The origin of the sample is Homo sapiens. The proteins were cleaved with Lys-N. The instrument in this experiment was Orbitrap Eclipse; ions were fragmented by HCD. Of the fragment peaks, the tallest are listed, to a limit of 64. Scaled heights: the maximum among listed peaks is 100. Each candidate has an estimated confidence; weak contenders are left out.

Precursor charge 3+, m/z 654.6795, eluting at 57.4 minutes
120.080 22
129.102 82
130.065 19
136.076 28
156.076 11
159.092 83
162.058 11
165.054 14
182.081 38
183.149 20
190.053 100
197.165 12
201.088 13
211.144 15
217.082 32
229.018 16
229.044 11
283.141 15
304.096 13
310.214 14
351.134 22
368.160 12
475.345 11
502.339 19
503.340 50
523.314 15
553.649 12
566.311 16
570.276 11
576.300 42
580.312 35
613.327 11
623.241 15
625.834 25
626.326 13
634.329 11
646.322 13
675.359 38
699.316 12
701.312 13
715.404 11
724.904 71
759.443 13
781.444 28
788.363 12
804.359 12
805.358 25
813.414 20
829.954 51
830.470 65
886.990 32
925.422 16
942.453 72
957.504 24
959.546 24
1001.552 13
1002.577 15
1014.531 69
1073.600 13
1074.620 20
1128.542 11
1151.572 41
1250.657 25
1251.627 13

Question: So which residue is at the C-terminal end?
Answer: Arginine, i.e. R.

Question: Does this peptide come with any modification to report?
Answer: Yes, it has acetylation on the N-terminus and oxidation on M1.

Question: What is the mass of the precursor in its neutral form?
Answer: (m/z − 1.00728) × 3 = 1961.017 Da.

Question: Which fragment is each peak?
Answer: 715.404 = y6 | 957.504 = y10 | 1014.531 = y11 | 1151.572 = y12 | 576.300 = y12 2+ | 1250.657 = y13 | 625.834 = y13 2+ | 675.359 = y14 2+ | 724.904 = y15 2+ | 781.444 = y16 2+ | 553.649 = y17 3+ | 886.990 = y18 2+ | 190.053 = b1 | 304.096 = b2 | 162.058 = a1 | 283.141 = GAGP internal | 310.214 = PIV internal

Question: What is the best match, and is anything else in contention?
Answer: [Acetyl]-M[Oxidation]NPIVVVHGGGAGPISKDR - 0.99